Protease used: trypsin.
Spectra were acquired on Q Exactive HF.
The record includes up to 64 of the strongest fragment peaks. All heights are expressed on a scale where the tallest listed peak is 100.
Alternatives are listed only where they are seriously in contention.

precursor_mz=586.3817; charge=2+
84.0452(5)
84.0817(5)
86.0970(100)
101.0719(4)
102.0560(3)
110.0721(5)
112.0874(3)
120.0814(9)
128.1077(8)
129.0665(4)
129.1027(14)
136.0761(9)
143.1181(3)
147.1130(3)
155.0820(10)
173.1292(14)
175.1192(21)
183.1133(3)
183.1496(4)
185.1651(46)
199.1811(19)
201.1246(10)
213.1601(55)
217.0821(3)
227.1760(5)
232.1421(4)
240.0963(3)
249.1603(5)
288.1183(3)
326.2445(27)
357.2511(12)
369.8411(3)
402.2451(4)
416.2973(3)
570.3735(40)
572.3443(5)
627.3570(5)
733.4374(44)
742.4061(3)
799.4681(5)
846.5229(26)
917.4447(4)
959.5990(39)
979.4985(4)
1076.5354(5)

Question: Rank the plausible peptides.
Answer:
  IVLIYPLKGR | 99%

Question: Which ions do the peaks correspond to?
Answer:
84.0817  immonium K-NH3
86.0970  immonium L/I
112.0874  immonium R-NH3
136.0761  immonium Y
175.1192  y1
185.1651  a2
199.1811  internal LI-CO
213.1601  b2
227.1760  internal LI
232.1421  y2
326.2445  b3
570.3735  y5
733.4374  y6
846.5229  y7
959.5990  y8

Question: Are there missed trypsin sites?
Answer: missed=1; after K8.

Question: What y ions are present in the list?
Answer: y1, y2, y5, y6, y7 and y8.

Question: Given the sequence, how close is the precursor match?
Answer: The computed m/z is 586.3817; the error is therefore 0.0 ppm.